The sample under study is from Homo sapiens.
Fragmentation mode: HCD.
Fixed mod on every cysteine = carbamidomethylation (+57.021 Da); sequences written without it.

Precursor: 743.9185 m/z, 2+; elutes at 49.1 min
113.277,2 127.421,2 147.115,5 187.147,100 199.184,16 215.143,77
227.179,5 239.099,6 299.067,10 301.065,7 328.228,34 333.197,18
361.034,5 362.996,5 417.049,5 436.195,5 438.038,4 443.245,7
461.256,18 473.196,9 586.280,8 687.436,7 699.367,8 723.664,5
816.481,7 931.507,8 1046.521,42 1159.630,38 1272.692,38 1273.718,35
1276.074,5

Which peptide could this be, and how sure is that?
{"TIILDDELIQWK": "99%"}

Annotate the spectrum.
147.115 -> y(1)+, 187.147 -> a(2)+, 199.184 -> int(II-CO), 215.143 -> b(2)+, 227.179 -> int(II), 328.228 -> b(3)+, 333.197 -> y(2)+, 443.245 -> y(3)-H2O+, 461.256 -> y(3)+, 473.196 -> int(LDDE), 687.436 -> y(5)+, 816.481 -> y(6)+, 931.507 -> y(7)+, 1046.521 -> y(8)+, 1159.630 -> y(9)+, 1272.692 -> y(10)+

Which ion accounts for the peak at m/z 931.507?
m/z 931.507 is assigned as y(7)+, that is, the last 7 residues (DELIQWK), charge 1+.